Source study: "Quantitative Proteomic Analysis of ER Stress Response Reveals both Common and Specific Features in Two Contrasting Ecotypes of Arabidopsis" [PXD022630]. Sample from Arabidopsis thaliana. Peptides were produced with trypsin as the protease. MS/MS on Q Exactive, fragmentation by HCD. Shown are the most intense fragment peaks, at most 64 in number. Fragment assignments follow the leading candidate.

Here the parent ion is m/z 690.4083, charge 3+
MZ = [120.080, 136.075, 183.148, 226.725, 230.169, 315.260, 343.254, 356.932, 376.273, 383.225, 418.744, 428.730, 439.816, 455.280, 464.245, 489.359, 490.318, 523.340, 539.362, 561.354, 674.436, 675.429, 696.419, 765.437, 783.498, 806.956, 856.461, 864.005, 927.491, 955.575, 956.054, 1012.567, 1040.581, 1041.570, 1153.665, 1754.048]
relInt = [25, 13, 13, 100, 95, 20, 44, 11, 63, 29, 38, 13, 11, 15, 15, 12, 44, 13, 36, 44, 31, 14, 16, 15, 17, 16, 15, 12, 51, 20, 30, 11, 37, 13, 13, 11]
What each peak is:
376.273 → y1
490.318 → y2
561.354 → y3
674.436 → y4
455.280 → b2
696.419 → b4
856.461 → b5
927.491 → b6
1040.581 → b7
1153.665 → b8
1012.567 → a7
230.169 → tag ion
675.429 → y4 13C
1041.570 → b7 13C
First choice: (tmt)-PQQLC(cam)ALLLEIANK(tmt)
Est. probability: 99%
Lower-ranked matches: n/a
PTMs: a TMT 6/10/11-plex tag on the N-terminus, carbamidomethylation on C5 and a TMT 6/10/11-plex tag on K14
Calculated monoisotopic mass: 2068.2120 Da
Bond coverage: 10 of 13
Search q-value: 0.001